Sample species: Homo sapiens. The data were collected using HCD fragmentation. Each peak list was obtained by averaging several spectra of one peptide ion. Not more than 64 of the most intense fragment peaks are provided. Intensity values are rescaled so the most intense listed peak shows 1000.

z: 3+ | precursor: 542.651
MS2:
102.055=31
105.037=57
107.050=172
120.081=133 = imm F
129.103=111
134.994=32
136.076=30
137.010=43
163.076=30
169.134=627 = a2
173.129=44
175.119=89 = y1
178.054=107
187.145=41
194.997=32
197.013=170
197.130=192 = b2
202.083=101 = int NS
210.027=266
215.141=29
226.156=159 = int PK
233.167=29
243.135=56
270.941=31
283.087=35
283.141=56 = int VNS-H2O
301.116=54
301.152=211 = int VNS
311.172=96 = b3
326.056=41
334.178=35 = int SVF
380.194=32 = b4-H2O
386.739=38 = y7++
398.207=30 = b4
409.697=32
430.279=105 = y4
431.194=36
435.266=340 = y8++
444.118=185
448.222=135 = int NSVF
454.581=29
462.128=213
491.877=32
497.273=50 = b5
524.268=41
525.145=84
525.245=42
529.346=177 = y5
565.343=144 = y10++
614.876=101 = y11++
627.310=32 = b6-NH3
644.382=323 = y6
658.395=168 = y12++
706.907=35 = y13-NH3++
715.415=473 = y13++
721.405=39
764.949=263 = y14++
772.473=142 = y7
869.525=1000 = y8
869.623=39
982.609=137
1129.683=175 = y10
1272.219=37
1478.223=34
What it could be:
1. PVNSVFLPKDVALAR | 0.99
Mods: none; Elemental formula: C75H124N20O20; Intensity explained: 69%; Bond coverage: 11 of 14; Protein's organism: Homo sapiens; Stretches of unproven order: F6-L7, A12-A14